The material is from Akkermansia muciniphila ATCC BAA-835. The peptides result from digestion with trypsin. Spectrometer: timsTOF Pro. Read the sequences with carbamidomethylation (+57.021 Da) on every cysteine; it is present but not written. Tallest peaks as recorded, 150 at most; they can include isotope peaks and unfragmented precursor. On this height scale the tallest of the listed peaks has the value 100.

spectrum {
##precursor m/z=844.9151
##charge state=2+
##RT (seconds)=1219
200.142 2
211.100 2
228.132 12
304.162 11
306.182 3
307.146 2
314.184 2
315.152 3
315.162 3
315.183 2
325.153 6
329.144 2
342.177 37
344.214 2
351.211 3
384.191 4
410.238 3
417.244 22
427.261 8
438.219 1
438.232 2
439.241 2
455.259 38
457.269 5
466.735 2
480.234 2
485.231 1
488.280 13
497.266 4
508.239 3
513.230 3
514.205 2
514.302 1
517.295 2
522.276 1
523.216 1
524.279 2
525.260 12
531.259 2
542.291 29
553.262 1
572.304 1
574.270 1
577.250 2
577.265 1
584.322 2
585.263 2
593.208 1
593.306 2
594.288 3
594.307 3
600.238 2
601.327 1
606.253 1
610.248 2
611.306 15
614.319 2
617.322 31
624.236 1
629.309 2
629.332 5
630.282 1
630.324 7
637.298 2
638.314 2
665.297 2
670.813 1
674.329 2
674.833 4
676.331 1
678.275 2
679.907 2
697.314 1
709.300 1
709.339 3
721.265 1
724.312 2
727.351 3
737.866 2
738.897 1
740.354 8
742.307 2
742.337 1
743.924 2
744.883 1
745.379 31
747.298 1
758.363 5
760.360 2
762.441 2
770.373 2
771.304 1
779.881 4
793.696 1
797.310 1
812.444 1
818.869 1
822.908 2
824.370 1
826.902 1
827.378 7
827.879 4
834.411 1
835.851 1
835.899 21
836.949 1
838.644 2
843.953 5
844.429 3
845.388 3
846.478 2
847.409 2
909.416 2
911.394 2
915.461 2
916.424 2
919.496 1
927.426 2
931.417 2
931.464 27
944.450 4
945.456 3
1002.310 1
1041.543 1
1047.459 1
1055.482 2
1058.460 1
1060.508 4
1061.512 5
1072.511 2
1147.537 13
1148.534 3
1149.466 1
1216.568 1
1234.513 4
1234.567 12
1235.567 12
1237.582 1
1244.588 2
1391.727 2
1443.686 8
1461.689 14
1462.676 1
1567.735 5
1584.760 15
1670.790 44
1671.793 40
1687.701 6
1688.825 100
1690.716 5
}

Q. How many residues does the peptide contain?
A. Residues: 14.

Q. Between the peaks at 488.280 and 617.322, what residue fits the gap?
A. The spacing comes out at 129.042. That corresponds to glutamate (E), residue mass 129.043.

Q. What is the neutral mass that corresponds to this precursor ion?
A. Evaluating 2 × (m/z − 1.00728) gives 1687.816 Da.

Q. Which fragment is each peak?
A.
304.162: y2
417.244: y3
488.280: y4
617.322: y5
745.379: y6
931.464: y7
1060.508: y8
1147.537: y9
574.270: y9²⁺
1234.567: y10
674.329: y11²⁺
1461.689: y12
228.132: b2
342.177: b3
455.259: b4
542.291: b5
629.332: b6
758.363: b7
944.450: b8
1072.511: b9
1216.568: y10-H2O
1443.686: y12-H2O
325.153: b3-NH3
438.232: b4-NH3
524.279: b5-H2O
525.260: b5-NH3
611.306: b6-H2O
740.354: b7-H2O
927.426: b8-NH3
1055.482: b9-NH3
200.142: a2
314.184: a3
601.327: a6
835.899: precursor-H2O²⁺
1688.825: precursor
329.144: internal-QEA
945.456: b8 M+1
1061.512: y8 M+1
1148.534: y9 M+1
1235.567: y10 M+1

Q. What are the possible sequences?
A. NLNLSSEWQEAIER (very strong, 99%)

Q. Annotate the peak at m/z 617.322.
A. The peak at m/z 617.322 comes from y5, that is, the last 5 residues (EAIER), charge 1+.